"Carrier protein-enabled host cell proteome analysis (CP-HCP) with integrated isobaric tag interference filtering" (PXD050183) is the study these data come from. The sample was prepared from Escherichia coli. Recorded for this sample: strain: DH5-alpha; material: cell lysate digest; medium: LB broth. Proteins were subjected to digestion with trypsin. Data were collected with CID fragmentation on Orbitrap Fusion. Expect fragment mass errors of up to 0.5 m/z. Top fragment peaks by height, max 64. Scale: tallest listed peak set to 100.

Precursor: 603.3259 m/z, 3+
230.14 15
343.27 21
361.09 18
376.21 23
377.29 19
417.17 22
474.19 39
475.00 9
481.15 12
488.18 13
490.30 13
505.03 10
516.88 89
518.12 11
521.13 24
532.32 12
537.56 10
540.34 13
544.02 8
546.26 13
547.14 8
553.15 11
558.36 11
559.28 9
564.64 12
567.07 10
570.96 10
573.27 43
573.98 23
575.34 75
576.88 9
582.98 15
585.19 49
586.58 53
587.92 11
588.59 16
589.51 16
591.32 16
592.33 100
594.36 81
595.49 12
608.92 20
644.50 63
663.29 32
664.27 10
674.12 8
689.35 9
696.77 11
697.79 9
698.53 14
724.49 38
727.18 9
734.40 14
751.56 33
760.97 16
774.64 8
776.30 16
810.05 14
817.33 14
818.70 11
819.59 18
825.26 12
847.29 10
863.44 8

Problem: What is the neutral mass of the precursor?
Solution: 1806.956 Da, obtained as 3 × (m/z − 1.00728).

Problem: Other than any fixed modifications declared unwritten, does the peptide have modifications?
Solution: Yes. Present: a TMT 6/10/11-plex tag on the N-terminus and carbamidomethylation on C12.

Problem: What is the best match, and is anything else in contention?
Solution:
#1 [+229.1629]-FSAQAVQALAAC[+57.0215]GER (probable, 90%)

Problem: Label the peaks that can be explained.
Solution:
y3	361.09
b7^2+	481.15
y9^2+	488.18
b8^2+	516.88
y4	521.13
y11^2+ or b9^2+	573.27
y5	592.33
b10^2+	608.92
b11^2+	644.50
b4 or y6	663.29
b12^2+	724.49
b5	734.40
y7	776.30
b14^2+	817.33
y8	847.29

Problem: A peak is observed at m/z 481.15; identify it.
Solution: The ion at m/z 481.15 is b7^2+, corresponding to the first 7 residues (FSAQAVQ), charge 2+.

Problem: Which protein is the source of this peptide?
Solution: Glutaredoxin 4 (grxD, P0AC71), residues 32 to 46.